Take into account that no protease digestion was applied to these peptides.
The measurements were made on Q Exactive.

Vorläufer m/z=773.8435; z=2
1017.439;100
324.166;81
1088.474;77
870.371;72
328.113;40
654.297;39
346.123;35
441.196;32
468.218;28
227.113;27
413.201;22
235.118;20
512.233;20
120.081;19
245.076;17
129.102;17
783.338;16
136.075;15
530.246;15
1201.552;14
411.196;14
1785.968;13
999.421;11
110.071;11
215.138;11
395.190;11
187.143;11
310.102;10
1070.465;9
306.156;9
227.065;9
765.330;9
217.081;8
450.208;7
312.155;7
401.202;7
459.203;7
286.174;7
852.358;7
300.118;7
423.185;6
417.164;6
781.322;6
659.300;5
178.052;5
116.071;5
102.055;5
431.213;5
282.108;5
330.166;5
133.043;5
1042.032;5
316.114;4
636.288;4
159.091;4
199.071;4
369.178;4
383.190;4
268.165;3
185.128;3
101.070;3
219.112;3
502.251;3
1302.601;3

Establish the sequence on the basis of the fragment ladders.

The 2+ precursor ion, m/z 773.8435, has neutral mass 1545.672 Da.

y ions read from the C-terminal end; the starting point is water plus a proton (19.018):
y2 227.113: +208.095 = perhaps A + H (order unknown)
y3 324.166: +97.053 = P
y4 411.196: +87.030 = S
y5 468.218: +57.022 = G
y6 654.297: +186.079 = W
y7 783.338: +129.041 = E
y8 870.371: +87.033 = S
y9 1017.439: +147.068 = F
y10 1088.474: +71.035 = A
y11 1201.552: +113.078 = L/I
y12 1302.601: +101.049 = T
Last y ion to whole peptide (MH+): 244.08 = perhaps D + E, or M(+15.99) + P (order unknown)

Reading from the N-terminal end, the b series starts at a proton (1.007):
b2 245.076: +244.069 = perhaps D + E, or M(+15.99) + P (order unknown)
b3 346.123: +101.047 = T
b4 459.203: +113.080 = L/I
b5 530.246: +71.043 = A

Partial sequence: (244.069 Da)TLAFSEWGSP(208.095 Da). L is written for L/I.

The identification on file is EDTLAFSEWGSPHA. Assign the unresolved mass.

ED weighs 244.070, for the gap of 244.069.
HA weighs 208.096, for the gap of 208.095.
Total: 1545.674 Da calculated, 1545.672 Da from the precursor.

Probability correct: 99%
Ion assignments:
- y2, 227.113
- y3, 324.166
- y4, 411.196
- y5, 468.218
- y6, 654.297
- y7, 783.338
- y8, 870.371
- y9, 1017.439
- y10, 1088.474
- y11, 1201.552
- y12, 1302.601
- b2, 245.076
- b3, 346.123
- b4, 459.203
- b5, 530.246
- y3-H2O, 306.156
- y5-H2O, 450.208
- y6-H2O, 636.288
- y8-H2O, 852.358
- y9-H2O, 999.421
- y10-H2O, 1070.465
- b2-H2O, 227.065
- b3-H2O, 328.113
- b4-H2O, 441.196
- b5-H2O, 512.233
- b6-H2O, 659.300
- a1, 102.055
- a2, 217.081
- a4, 431.213
- a5, 502.251
- parent-NH3^2+, 765.330
- int(LA), 185.128
- int(TL-CO), 187.143
- int(TL), 215.138
- int(AF), 219.112
- int(PH), 235.118
- int(TLA-H2O), 268.165
- int(TLA), 286.174
- int(DTL-H2O), 312.155
- int(DTL), 330.166
- int(DTLA), 401.202
- H immonium, 110.071
- F immonium, 120.081
- W immonium, 159.091